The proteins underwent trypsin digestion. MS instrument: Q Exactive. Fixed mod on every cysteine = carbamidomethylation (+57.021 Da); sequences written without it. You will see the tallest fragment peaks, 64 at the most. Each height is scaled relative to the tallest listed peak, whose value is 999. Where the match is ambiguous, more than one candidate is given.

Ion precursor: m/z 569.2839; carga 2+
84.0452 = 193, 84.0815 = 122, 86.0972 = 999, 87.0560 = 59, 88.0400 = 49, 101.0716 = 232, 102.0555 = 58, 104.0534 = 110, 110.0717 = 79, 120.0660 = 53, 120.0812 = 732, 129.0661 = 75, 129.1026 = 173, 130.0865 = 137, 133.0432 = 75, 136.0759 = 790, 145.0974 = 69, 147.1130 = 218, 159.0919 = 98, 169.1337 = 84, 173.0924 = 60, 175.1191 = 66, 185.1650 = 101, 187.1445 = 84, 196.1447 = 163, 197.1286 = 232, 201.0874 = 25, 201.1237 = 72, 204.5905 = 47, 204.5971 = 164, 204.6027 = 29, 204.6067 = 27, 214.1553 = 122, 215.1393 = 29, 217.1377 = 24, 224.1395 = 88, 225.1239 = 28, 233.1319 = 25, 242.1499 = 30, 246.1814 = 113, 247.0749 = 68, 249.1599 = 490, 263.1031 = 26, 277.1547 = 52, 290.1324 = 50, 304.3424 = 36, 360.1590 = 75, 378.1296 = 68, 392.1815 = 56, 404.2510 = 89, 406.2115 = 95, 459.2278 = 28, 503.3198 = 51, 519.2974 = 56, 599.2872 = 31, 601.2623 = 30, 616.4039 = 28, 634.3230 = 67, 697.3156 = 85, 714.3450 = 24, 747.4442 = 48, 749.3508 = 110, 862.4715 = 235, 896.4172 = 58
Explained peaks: 147.1130 = y1 | 246.1814 = y2 | 406.2115 = y3 | 519.2974 = y4 | 634.3230 = y5 | 749.3508 = y6 | 896.4172 = y7 | 242.1499 = b2 | 129.1026 = y1-H2O | 130.0865 = y1-NH3 | 224.1395 = b2-H2O | 225.1239 = b2-NH3 | 601.2623 = b5-H2O | 714.3450 = b6-H2O | 101.0716 = a1 | 214.1553 = a2 | 378.1296 = FDD internal | 84.0452 = Imm-Q-NH3 | 84.0815 = Imm-K-NH3 | 86.0972 = Imm-L/I | 88.0400 = Imm-D | 120.0812 = Imm-F | 133.0432 = Imm-C(cam)
First choice: QLFDDLCVK (secure, 99%)
Modified residues: only the fixed ones
Monoisotopic mass: 1136.5536 Da
Order not shown by the fragments: Q1-L2
Further peaks fit a co-eluting peptide: YIDMIVSAVK, charge 2, m/z 569.81; its peaks: 277.1547 = b2 | 392.1815 = b3 | 404.2510 = y4 | 503.3198 = y5 | 616.4039 = y6 | 747.4442 = y7 | 862.4715 = y8